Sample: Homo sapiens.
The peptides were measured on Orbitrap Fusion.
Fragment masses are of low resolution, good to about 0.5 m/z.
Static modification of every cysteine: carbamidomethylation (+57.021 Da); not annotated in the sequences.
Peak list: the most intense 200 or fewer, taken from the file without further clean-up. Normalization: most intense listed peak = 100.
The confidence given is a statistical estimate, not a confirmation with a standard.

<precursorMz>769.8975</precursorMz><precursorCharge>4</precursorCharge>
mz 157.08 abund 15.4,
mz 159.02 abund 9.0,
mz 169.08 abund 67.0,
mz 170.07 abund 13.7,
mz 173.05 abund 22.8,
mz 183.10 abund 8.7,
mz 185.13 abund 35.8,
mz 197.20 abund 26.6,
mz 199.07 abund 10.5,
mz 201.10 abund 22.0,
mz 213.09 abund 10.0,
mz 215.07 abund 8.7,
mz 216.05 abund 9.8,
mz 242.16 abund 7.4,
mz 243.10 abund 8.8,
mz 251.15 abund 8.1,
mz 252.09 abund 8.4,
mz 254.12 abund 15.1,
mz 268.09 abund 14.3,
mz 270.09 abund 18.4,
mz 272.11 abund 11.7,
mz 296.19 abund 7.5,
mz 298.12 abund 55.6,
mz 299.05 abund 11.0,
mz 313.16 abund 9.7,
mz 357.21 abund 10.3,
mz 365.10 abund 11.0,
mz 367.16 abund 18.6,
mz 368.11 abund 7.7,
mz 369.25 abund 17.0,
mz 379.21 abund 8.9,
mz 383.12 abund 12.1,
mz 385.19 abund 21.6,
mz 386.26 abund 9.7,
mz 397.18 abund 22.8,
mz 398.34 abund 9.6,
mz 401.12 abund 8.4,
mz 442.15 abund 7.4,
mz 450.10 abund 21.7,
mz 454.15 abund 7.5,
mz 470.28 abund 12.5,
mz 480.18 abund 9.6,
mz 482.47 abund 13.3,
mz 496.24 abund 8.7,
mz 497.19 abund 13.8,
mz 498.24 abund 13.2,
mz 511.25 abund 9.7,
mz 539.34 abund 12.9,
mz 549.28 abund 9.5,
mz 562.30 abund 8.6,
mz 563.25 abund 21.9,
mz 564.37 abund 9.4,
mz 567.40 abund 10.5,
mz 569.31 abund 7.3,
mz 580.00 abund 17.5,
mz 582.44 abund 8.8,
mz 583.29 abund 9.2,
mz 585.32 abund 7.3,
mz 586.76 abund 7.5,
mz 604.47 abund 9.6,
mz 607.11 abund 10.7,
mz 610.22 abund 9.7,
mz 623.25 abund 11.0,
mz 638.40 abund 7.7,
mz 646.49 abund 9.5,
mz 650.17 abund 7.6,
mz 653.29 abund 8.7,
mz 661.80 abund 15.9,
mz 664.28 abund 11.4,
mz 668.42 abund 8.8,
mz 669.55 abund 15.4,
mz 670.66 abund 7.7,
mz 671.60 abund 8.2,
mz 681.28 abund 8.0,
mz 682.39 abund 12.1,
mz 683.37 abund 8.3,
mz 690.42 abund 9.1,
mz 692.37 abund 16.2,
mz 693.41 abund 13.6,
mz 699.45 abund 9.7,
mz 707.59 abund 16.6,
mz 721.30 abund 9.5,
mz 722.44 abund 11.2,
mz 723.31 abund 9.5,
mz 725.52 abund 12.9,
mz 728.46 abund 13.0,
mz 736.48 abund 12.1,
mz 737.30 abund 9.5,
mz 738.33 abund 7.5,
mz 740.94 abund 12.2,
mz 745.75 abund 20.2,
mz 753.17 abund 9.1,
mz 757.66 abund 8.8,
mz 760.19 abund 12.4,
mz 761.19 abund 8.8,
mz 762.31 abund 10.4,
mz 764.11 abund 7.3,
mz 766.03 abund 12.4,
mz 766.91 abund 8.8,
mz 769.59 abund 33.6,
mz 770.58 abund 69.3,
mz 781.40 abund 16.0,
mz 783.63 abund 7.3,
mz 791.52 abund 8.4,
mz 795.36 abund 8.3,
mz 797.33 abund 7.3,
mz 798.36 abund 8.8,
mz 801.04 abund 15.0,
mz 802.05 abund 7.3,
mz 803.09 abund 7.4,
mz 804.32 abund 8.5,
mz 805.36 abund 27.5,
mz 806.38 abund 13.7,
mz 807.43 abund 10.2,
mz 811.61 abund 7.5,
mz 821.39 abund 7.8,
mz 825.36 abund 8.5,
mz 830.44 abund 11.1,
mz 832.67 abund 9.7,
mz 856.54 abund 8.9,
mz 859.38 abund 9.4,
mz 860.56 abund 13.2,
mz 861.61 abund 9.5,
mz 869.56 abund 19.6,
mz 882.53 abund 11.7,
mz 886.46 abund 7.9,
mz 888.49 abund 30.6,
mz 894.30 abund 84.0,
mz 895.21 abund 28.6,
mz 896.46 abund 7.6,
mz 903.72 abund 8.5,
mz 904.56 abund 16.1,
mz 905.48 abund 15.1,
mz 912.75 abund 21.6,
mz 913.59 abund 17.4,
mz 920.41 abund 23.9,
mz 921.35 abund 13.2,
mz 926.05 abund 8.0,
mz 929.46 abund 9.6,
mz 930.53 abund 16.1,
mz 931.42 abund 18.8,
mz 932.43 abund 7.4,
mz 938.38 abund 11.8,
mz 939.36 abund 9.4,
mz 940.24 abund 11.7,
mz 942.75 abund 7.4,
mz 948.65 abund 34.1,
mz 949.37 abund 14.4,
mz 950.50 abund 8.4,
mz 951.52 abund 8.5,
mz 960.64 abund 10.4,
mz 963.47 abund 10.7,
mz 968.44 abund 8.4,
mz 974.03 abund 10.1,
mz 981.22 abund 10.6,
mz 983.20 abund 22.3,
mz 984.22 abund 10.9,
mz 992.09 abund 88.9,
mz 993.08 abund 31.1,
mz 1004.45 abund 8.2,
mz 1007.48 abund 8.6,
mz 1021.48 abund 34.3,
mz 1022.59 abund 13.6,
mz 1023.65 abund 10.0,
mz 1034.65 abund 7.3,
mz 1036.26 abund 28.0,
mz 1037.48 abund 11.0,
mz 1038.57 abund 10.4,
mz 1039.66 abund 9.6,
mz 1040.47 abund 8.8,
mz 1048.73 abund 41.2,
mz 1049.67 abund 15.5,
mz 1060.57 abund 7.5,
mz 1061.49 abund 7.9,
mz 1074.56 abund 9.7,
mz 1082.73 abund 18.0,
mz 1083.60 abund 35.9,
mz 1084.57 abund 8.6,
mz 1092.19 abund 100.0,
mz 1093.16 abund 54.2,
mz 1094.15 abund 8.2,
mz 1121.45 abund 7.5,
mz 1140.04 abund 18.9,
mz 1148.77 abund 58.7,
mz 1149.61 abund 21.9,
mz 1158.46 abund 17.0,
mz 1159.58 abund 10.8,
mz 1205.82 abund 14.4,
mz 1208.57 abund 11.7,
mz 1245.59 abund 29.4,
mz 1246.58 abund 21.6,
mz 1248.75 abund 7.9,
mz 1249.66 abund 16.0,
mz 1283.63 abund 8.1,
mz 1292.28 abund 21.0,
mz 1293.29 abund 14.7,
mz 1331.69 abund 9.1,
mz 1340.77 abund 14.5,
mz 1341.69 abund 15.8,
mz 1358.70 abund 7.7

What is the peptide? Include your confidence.
VPAEPSSLLSLSASHNQLSHTDLELHQR(+10), 0.99

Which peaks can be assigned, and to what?
169.08 a2; 185.13 y1; 268.09 b3; 296.19 y2-NH3; 313.16 y2; 397.18 b4; 563.25 y4; 564.37 y4 isotope; 692.37 y5; 781.40 b8; 805.36 y6; 806.38 y6 isotope; 869.56 y14²⁺; 920.41 y7; 921.35 y7 isotope; 948.65 y16²⁺; 963.47 b10-H2O; 992.09 y17²⁺; 1021.48 y8; 1022.59 y8 isotope; 1048.73 y18²⁺; 1092.19 y19²⁺; 1148.77 y20²⁺; 1158.46 y9; 1159.58 y9 isotope; 1245.59 y10; 1246.58 y10 isotope; 1292.28 y23²⁺; 1340.77 y24²⁺; 1358.70 y11

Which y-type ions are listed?
y1, y2, y4, y5, y6, y7, y8, y9, y10, y11, y14, y16, y17, y18, y19, y20, y23 and y24.